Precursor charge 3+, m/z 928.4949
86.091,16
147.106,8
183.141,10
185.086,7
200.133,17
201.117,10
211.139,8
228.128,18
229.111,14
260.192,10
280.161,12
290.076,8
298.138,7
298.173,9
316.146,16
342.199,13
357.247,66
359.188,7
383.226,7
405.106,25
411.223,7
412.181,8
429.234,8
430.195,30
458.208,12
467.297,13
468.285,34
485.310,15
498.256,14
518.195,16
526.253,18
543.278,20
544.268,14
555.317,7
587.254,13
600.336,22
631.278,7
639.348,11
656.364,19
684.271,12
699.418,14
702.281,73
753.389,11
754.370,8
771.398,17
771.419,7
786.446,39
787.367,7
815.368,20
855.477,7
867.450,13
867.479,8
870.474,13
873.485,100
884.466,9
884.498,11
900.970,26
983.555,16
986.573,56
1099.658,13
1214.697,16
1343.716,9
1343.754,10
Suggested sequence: NLSDLIDLVPSLC[Carbamidomethyl]EDLLSSVDQPLK (0.99)
Elemental formula: C121H203N29O43S; Precursor error: +11.4 ppm; Matched intensity: 61%; Bond coverage: 13 of 24; From protein: F-actin-capping protein subunit beta (CAPZB, P47756); Residues: 24-48; Protein's organism: Homo sapiens
Fragment assignments: {"y2": 260.192, "b3-17": 298.138, "y3": 357.247, "internal C[Carbamidomethyl]ED": 405.106, "b4-18": 412.181, "internal LSDL": 429.234, "b4": 430.195, "internal PSLC[Carbamidomethyl]": 458.208, "y4-18": 467.297, "y4-17": 468.285, "y4": 485.310, "internal LC[Carbamidomethyl]ED": 518.195, "b5-17": 526.253, "b5": 543.278, "internal PSLC[Carbamidomethyl]E": 587.254, "y5": 600.336, "b6-17": 639.348, "b6": 656.364, "internal PSLC[Carbamidomethyl]ED": 702.281, "b7-18": 753.389, "b7-17": 754.370, "b7": 771.398, "y7": 786.446, "b8-17": 867.450, "y8": 873.485, "b8": 884.466, "y16^2": 900.970, "b9": 983.555, "y12": 1343.716}

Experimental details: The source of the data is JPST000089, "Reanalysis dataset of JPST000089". Source species: Homo sapiens. Experimental condition: strain: TIG-120; material: dermal fibroblast cells. Digestion was done with trypsin. The mass spectrometer used for acquisition was TripleTOF 5600.